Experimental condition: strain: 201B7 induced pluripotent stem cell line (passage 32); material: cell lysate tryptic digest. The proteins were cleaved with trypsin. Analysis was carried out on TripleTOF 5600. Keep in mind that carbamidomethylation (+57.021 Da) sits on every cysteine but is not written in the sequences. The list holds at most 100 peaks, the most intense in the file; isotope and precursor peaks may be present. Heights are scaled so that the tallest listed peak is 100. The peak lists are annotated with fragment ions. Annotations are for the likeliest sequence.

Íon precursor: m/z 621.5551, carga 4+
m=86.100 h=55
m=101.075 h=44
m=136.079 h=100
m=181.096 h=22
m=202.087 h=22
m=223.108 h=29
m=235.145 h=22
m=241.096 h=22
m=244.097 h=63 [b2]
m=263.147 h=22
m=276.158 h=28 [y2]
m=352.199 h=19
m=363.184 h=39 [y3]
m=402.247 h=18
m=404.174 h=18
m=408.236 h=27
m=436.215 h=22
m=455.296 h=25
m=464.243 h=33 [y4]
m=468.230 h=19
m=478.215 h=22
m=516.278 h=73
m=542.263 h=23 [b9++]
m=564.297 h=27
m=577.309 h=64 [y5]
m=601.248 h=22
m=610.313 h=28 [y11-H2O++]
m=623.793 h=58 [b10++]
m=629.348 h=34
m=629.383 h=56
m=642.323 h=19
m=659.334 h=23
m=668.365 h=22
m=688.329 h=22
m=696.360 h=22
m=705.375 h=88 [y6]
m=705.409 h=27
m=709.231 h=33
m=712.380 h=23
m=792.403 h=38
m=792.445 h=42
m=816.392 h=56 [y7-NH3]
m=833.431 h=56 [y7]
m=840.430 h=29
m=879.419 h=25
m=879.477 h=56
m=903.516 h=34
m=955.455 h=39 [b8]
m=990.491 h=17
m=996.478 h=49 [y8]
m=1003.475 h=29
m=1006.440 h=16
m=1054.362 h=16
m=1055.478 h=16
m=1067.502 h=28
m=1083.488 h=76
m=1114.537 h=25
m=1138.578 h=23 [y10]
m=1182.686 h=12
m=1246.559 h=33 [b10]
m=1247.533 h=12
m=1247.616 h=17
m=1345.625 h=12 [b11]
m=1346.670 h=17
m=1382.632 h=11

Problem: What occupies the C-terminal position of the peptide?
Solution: Lysine (K).

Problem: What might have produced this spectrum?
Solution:
  DQYLGHLQQYVAAYQQLTSEK: 0.99

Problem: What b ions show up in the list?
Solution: b2, b8, b9, b10 and b11.